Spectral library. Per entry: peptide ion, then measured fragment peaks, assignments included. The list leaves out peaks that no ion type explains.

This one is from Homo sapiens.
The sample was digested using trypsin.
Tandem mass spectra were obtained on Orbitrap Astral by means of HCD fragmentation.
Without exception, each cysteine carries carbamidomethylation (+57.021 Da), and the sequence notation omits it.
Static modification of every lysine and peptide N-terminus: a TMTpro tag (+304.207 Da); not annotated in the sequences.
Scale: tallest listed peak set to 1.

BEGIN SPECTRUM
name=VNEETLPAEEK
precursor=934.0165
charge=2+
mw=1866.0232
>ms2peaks
305.214, 0.060 whole tag;
376.288, 0.195 a1;
404.281, 0.129 b1;
427.179, 0.035 int PAEE;
451.323, 0.225 y1;
495.791, 0.054 y6(2+);
518.323, 0.064 b2;
580.366, 0.116 y2;
647.365, 0.100 b3;
709.409, 0.038 y3;
763.429, 0.033 y4-17;
776.410, 0.103 b4;
877.488, 1.000 y5;
925.009, 0.080 p-18(2+);
962.541, 0.067 a6;
972.542, 0.062 b6-18;
990.532, 0.059 b6;
990.584, 0.063 y6;
1202.663, 0.033 y8-18;
1220.666, 0.056 y8
END SPECTRUM
Conf.: almost certain, 99%

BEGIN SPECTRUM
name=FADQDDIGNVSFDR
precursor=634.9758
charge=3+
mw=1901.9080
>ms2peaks
120.081, 0.274 F immonium;
158.092, 0.069 y1-17;
172.071, 0.136 int GN;
175.118, 0.236 y1;
290.147, 0.071 y2;
305.214, 0.236 whole tag;
452.282, 0.283 b1;
505.310, 0.071 b2-18;
523.318, 0.363 b2;
524.245, 0.420 y4;
623.311, 0.236 y5;
638.345, 0.489 b3;
737.352, 0.147 y6;
777.354, 0.095 y7-17;
794.380, 1.000 y7;
889.445, 0.064 y8-18;
907.460, 0.128 y8;
996.457, 0.350 b6
END SPECTRUM
Conf.: almost certain, 99%

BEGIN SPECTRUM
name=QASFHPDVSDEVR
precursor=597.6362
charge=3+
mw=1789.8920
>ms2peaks
110.071, 1.000 H immonium;
120.080, 0.112 F immonium;
157.108, 0.025 y1-18;
175.119, 0.084 y1;
185.091, 0.048 int PD-28;
213.087, 0.077 int PD;
274.187, 0.173 y2;
305.213, 0.038 whole tag;
403.233, 0.064 y3;
431.177, 0.028 int VSDE;
433.269, 0.066 b1;
438.235, 0.049 b5(2+);
458.718, 0.062 y8(2+);
504.307, 0.118 b2;
518.246, 0.049 y9-18(2+);
573.330, 0.098 b3-18;
591.340, 0.311 b3;
605.290, 0.093 y5;
704.354, 0.351 y6;
710.415, 0.162 a4;
720.396, 0.153 b4-18;
738.410, 0.314 b4;
819.381, 0.143 y7;
847.469, 0.041 a5;
875.462, 0.043 b5;
898.433, 0.026 y8-18;
916.432, 0.565 y8
END SPECTRUM
Conf.: almost certain, 99%

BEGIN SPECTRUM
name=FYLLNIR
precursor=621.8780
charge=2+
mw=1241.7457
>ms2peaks
112.086, 0.209 R-17 immonium;
120.081, 0.200 F immonium;
175.119, 1.000 y1;
271.175, 0.194 y2-17;
288.202, 0.299 y2;
341.220, 0.214 int LLN;
402.247, 0.214 y3;
424.286, 0.178 a1;
452.284, 0.289 b1;
615.344, 0.769 b2;
628.412, 0.161 y5;
728.431, 0.599 b3;
791.474, 0.342 y6;
841.514, 0.346 b4;
938.542, 0.313 b5-17;
955.560, 0.256 b5;
1068.643, 0.222 b6
END SPECTRUM
Conf.: almost certain, 99%

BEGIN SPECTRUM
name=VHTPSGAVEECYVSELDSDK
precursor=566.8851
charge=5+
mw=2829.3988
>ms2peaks
110.071, 0.269 H immonium;
136.075, 0.987 Y immonium;
189.087, 0.094 int SE-28;
203.065, 0.134 int DS;
217.080, 0.265 int SE;
298.140, 0.117 int VSE-18;
316.148, 0.091 int VSE;
321.697, 0.120 b3(2+);
327.191, 0.122 y3(2+);
423.170, 0.086 int CYV;
433.244, 0.148 b6-18(2+);
442.252, 0.315 b6(2+);
451.318, 1.000 y1;
468.763, 0.163 b7-18(2+);
477.770, 0.708 b7(2+);
518.295, 0.229 b8-18(2+);
527.303, 0.485 b8(2+);
591.823, 0.646 b9(2+);
642.388, 0.128 b3;
647.341, 0.218 b10-18(2+);
653.384, 0.213 y3;
656.345, 0.317 b10(2+);
736.363, 0.203 b11(2+);
750.397, 0.276 y4-18;
768.408, 0.326 y4;
808.895, 0.089 b12-18(2+);
817.889, 0.091 b12(2+);
1097.573, 0.151 y7
END SPECTRUM
Conf.: almost certain, 99%

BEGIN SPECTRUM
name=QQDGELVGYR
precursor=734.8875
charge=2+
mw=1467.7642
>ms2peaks
136.077, 0.154 Y immonium;
157.107, 0.036 y1-18;
158.092, 0.070 y1-17;
175.119, 0.233 y1;
321.161, 0.051 y2-17;
338.180, 0.130 y2;
378.183, 0.067 y3-17;
395.207, 0.164 y3;
405.277, 0.062 a1;
433.274, 0.135 b1;
607.357, 0.178 y5;
793.418, 1.000 y7;
862.430, 0.103 b5;
975.505, 0.089 b6;
1074.571, 0.075 b7
END SPECTRUM
Conf.: almost certain, 99%